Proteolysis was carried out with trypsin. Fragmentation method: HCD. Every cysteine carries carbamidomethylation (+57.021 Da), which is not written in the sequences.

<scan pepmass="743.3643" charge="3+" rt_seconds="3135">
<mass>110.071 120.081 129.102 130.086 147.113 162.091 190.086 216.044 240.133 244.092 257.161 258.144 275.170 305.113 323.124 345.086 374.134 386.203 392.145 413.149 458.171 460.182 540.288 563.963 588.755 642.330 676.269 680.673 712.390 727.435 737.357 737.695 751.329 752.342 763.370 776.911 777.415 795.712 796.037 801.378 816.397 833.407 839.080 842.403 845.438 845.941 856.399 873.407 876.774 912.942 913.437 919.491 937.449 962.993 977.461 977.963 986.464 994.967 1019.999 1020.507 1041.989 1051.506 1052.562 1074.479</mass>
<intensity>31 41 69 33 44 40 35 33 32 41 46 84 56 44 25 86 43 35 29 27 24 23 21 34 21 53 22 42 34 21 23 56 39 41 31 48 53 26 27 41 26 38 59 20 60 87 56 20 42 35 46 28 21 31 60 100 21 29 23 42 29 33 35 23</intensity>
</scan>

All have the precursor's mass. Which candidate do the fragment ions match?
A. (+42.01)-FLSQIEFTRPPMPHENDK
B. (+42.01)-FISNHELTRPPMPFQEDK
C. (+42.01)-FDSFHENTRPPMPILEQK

Which one? C, (+42.01)-FDSFHENTRPPMPILEQK.

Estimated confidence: 0.99
Peak annotations: immonium H at 110.071, immonium F at 120.081, y1-H2O at 129.102, y1-NH3 at 130.086, y1 at 147.113, a1 at 162.091, b1 at 190.086, internal-EN at 244.092, y2-H2O at 257.161, y2-NH3 at 258.144, y2 at 275.170, b2 at 305.113, b3-H2O at 374.134, y3-H2O at 386.203, b3 at 392.145, b7 2+ at 460.182, b9 2+ at 588.755, b5 at 676.269, y12 2+ at 712.390, y6 at 727.435, parent-H2O 3+ at 737.357, parent-NH3 3+ at 737.695, b12 2+ at 751.329, y13 2+ at 776.911, y13 2+ isotope at 777.415, y14 2+ at 845.438, y14 2+ isotope at 845.941, b14 2+ at 856.399, b15 2+ at 912.942, b15 2+ isotope at 913.437, b16 2+ at 977.461, b16 2+ isotope at 977.963, y17 2+ at 1019.999, y17 2+ isotope at 1020.507